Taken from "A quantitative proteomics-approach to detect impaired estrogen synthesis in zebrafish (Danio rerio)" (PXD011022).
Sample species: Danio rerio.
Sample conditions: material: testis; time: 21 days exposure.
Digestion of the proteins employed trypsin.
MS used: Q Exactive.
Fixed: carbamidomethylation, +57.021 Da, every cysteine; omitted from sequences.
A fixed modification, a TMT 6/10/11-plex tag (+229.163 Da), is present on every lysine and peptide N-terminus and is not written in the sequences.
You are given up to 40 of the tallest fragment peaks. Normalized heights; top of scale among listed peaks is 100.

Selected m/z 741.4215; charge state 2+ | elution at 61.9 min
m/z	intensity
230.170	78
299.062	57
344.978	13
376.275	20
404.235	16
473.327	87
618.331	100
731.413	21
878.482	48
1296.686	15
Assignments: {"y1 +K": 376.28, "y2 +P": 473.33, "b2 +SS": 404.24, "b4 +VD": 618.33, "b5 +L": 731.41, "b6 +F": 878.48, "cleaved tag": 230.17}
Best hit: SSVDLFMPK (prob. 99%)
Monoisotopic mass: 1480.8365 Da
Explained intensity: 81%
Bond coverage: 6 of 8
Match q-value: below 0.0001
Observed mass: 1480.828 Da
Residues the ladder does not order: S1-S2, V3-D4